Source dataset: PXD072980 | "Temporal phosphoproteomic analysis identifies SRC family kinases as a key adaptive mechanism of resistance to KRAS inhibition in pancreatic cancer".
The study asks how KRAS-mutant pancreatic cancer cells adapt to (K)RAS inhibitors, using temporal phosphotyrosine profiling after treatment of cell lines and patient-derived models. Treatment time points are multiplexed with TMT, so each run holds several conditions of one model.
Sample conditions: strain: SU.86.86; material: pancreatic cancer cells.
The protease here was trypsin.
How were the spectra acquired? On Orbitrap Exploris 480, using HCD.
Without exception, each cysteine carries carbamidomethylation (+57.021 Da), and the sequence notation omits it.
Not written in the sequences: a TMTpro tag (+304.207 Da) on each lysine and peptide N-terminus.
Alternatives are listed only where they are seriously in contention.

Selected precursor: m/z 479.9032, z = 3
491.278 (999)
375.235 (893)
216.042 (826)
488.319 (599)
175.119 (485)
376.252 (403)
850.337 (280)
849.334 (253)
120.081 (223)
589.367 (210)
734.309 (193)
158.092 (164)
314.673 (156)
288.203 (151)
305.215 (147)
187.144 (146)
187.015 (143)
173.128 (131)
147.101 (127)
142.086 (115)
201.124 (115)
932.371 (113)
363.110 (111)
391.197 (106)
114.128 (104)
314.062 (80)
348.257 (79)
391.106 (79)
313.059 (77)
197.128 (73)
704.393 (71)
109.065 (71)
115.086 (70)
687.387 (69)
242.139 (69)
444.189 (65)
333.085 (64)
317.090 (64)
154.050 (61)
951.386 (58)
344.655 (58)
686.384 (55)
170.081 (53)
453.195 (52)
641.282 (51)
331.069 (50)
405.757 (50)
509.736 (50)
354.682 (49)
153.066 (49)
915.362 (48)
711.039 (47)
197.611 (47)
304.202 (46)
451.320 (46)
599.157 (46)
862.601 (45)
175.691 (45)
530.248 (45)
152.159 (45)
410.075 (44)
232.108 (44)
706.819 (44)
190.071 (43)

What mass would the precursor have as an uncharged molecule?
The neutral mass is 1436.688 Da, from (m/z − 1.00728) × 3.

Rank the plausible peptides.
  ADY(+79.97)DTLSLR | 0.99

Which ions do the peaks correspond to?
158.092 → y1-NH3
173.128 → internal LS-CO
175.119 → y1
201.124 → internal LS
216.042 → immonium Y(ph)
288.203 → y2
305.215 → intact tag
348.257 → a1
375.235 → y3
376.252 → b1
488.319 → y4
491.278 → b2
589.367 → y5
686.384 → y6-H2O
704.393 → y6
734.309 → b3
849.334 → b4
932.371 → b5-H2O

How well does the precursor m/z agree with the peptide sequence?
Expected m/z 479.9030; deviation +0.3 ppm.

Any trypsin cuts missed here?
No missed cleavages.